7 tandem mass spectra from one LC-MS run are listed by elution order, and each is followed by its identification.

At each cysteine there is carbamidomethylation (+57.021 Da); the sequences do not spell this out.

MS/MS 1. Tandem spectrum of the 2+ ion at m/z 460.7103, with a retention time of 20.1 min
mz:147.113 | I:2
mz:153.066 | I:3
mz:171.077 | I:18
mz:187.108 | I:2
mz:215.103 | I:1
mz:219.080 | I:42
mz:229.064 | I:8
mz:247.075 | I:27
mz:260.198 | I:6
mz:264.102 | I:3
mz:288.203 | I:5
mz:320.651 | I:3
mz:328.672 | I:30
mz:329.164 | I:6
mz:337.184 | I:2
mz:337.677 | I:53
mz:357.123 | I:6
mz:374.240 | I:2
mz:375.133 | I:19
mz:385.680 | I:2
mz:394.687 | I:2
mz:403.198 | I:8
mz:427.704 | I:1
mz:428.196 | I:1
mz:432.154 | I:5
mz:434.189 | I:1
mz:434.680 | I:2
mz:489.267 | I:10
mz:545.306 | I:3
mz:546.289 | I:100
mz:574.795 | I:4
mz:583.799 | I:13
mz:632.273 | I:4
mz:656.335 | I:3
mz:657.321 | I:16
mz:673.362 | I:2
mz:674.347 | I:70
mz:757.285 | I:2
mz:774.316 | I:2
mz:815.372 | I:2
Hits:
* DMQGN(deam)NIK (strong)
Mass error: -1.0 ppm; Bond coverage: 7 of 7; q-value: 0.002
Labelled peaks:
y5	546.289
y6	674.347
y6^2	337.677
a2	219.080
b2	247.075
b3	375.133
y6-NH3	657.321
y4	489.267
y7^2	403.198
b2-H2O	229.064
y2	260.198
y6-NH3^2	329.164
b3-H2O	357.123
b4	432.154
y1	147.113
b7-NH3	757.285
b7	774.316
y3	374.240
y7-NH3^2	394.687

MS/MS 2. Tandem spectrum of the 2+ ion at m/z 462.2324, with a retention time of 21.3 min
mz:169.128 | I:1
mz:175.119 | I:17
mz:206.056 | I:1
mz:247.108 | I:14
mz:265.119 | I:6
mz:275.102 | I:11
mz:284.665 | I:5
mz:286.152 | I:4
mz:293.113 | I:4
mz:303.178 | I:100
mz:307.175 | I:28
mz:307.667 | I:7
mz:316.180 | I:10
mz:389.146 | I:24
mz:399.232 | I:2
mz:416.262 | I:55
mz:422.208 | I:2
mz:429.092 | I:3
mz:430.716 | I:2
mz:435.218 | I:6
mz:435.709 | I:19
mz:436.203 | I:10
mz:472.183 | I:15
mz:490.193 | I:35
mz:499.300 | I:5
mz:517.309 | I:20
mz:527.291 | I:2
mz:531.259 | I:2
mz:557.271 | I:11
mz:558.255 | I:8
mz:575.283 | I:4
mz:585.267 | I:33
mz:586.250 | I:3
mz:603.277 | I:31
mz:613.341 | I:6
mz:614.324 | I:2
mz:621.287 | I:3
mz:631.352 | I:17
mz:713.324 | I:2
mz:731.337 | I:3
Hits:
* EYNTIQR (very strong)
Mass error: -0.6 ppm; Bond coverage: 5 of 6; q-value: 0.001
Labelled peaks:
y2	303.178
y3	416.262
b4-H2O	490.193
b5-H2O	603.277
y5-H2O^2	307.175
b3-H2O	389.146
y4	517.309
y1	175.119
y5	631.352
b2-H2O	275.102
y5^2	316.180
y5-NH3^2	307.667
a2	265.119
y5-H2O	613.341
y4-H2O	499.300
b2	293.113
y2-NH3	286.152
b6-H2O	731.337
b5	621.287
y5-NH3	614.324
y3-NH3	399.232

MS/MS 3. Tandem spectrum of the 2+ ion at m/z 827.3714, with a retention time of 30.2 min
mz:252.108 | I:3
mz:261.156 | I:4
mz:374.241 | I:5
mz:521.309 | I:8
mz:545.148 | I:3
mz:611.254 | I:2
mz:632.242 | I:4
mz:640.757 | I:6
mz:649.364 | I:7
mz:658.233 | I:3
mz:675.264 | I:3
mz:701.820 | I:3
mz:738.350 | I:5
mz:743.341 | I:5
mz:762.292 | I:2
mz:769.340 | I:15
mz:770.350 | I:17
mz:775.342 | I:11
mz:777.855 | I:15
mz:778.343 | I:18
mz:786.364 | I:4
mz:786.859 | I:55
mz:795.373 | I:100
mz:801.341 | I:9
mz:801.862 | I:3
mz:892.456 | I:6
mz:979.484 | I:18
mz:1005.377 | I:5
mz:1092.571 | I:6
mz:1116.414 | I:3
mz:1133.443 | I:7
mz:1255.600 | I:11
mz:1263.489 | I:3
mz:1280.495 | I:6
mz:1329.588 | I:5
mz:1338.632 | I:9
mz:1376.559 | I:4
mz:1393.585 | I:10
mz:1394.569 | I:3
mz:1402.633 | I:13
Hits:
* NHM(ox)M(diox)LSNEQFINK (strong)
Mass error: -0.3 ppm; Bond coverage: 10 of 12; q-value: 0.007
Labelled peaks:
p-CH4SO^2	795.373
y8	979.484
y12^2	770.350
y11	1402.633
y10	1255.600
b11	1393.585
y11-CH4SO	1338.632
y4	521.309
b9	1133.443
y5	649.364
y7	892.456
b10^2	640.757
y9	1092.571
b10	1280.495
y3	374.241
y12-CH4SO^2	738.350
b8	1005.377
b11-CH4SO	1329.588
b10-NH3^2	632.242
y2	261.156
b11-NH3	1376.559
b5	675.264
b9-NH3	1116.414
b2	252.108
b5-NH3	658.233
b10-NH3	1263.489
y11^2	701.820
b4-NH3	545.148
b6	762.292

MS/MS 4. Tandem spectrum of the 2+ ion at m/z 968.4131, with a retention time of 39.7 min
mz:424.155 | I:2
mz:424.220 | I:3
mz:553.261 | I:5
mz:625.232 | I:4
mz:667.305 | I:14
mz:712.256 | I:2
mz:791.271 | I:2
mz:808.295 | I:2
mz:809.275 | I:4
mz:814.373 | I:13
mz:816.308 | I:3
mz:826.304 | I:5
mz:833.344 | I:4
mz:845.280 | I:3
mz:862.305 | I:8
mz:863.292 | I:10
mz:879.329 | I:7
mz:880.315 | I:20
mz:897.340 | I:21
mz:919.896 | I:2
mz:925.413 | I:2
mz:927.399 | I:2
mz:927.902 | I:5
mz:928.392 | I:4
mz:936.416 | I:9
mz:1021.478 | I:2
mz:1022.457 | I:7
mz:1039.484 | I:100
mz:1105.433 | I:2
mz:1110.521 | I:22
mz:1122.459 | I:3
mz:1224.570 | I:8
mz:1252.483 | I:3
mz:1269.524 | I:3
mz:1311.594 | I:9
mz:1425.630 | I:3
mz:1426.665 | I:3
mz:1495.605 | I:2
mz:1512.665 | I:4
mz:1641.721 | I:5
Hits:
* FM(ox)ESNSNAPQFNENYK (very strong)
Mass error: +0.6 ppm; Bond coverage: 11 of 15; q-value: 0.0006
Labelled peaks:
y8	1039.484
y9	1110.521
b8	897.340
b8-NH3	880.315
y5	667.305
y6	814.373
p-CH4SO^2	936.416
y11	1311.594
y10	1224.570
y8-NH3	1022.457
b8-H2O	879.329
y4	553.261
b7	826.304
y14	1641.721
b8-CH4SO	833.344
y13	1512.665
b5	625.232
b7-NH3	809.275
y3	424.220
b11	1269.524
y12	1425.630
b11-NH3	1252.483
b10	1122.459
b3	424.155
y8-H2O	1021.478
b10-NH3	1105.433
b7-H2O	808.295
b6	712.256
y7-NH3	925.413

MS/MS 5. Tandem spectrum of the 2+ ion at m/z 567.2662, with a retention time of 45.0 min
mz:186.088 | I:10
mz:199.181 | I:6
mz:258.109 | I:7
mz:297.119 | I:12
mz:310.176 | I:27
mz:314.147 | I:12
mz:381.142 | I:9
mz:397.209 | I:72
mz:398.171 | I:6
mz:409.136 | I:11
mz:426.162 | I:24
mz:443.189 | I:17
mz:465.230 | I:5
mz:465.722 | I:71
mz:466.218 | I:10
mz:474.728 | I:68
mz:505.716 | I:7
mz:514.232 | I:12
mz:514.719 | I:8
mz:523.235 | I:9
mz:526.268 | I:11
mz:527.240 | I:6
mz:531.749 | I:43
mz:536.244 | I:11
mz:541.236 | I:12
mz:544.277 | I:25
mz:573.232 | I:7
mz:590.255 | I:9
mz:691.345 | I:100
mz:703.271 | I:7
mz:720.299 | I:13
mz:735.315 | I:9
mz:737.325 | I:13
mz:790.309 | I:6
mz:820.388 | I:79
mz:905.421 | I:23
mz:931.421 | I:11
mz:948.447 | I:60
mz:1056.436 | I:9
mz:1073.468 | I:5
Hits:
* ANQQ(deam)FFSYK (very strong)
Mass error: -0.9 ppm; Bond coverage: 7 of 8; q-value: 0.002
Labelled peaks:
y5	691.345
y6	820.388
y3	397.209
y7-H2O^2	465.722
y7^2	474.728
y7	948.447
y8^2	531.749
y2	310.176
y4	544.277
b4-NH3	426.162
b4	443.189
b6-NH3	720.299
b6	737.325
b3-NH3	297.119
b3	314.147
y7-NH3	931.421
y4-H2O	526.268
y7-NH3^2	466.218
b2	186.088
y8-NH3^2	523.235
b5	590.255
b5-NH3	573.232
internal-QQ(deam)	258.109
internal-FSY	398.171

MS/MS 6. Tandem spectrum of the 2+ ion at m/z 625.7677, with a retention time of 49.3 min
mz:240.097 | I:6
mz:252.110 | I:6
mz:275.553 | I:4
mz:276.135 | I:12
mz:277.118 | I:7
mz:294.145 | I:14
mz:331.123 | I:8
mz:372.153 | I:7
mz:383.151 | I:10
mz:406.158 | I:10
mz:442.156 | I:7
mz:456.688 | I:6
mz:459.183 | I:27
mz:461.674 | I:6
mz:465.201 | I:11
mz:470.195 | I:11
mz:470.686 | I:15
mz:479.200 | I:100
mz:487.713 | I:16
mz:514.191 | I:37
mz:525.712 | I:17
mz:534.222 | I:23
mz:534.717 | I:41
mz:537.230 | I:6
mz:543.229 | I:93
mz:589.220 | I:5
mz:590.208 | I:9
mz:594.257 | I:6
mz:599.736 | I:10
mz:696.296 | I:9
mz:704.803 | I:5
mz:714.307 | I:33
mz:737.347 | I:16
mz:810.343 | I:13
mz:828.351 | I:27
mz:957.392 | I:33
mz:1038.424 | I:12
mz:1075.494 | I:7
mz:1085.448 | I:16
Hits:
* NHMMLSNEQF (very strong)
Mass error: -0.9 ppm; Bond coverage: 7 of 9; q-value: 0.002
Labelled peaks:
b8^2	479.200
b9^2	543.229
b9-NH3^2	534.717
b4	514.191
b8	957.392
b6	714.307
b7	828.351
internal-SNEQ	459.183
b9-H2O^2	534.222
y6	737.347
b9	1085.448
b8-NH3^2	470.686
y2	294.145
b7-H2O	810.343
y2-H2O	276.135
b8-H2O^2	470.195
b3	383.151
y3-NH3	406.158
b6-H2O	696.296
internal-SNE	331.123
y2-NH3	277.118
internal-NEQ	372.153
b2	252.110
y4	537.230

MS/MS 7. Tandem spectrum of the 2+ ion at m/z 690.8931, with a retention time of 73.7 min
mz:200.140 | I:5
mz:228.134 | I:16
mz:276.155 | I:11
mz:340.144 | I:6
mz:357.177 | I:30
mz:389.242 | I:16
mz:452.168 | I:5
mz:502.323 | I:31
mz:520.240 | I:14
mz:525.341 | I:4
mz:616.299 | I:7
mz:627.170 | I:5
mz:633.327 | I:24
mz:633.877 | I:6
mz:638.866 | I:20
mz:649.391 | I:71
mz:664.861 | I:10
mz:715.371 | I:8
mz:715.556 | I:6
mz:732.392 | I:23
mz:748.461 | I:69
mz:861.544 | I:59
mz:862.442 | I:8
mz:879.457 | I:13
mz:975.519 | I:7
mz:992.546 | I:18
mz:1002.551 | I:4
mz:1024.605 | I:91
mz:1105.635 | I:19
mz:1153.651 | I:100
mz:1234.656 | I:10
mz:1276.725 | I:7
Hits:
* NLEYLVFLLEK (very strong)
Mass error: +1.2 ppm; Bond coverage: 9 of 10; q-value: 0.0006
Labelled peaks:
y9	1153.651
y8	1024.605
y5	649.391
y6	748.461
y7	861.544
y4	502.323
b3	357.177
b5	633.327
b6	732.392
b9	1105.635
b8	992.546
b2	228.134
y3	389.242
b4	520.240
b7	879.457
y2	276.155
b6-NH3	715.371
b7-NH3	862.442
b5-NH3	616.299
b8-NH3	975.519
y10^2	633.877
a2	200.140

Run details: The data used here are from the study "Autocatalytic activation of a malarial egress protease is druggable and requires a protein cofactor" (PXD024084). Species: Plasmodium falciparum 3D7. The study examines how the malaria parasite egress protease SERA6 is activated at egress. Internally HA-tagged SERA6 (SERA6-mTAP) was immunoprecipitated from schizonts sampled over the course of egress. Coomassie-stained gel bands were analysed by peptide mapping to define the processed SERA6 species and co-purifying proteins. Schizont lysates were immunoprecipitated with anti-HA magnetic beads, separated by SDS-PAGE, and Coomassie bands were excised and digested in-gel with trypsin. Nano-LC on a C18 EasySpray column, DDA on an Orbitrap Fusion Lumos. The sample: material: schizonts (in human erythrocytes); extract: anti-HA immunoprecipitate, SDS-PAGE gel band; fraction: gel band I. Proteins were subjected to digestion with trypsin. Instrument used: Orbitrap Fusion Lumos. Fragmentation used: CID.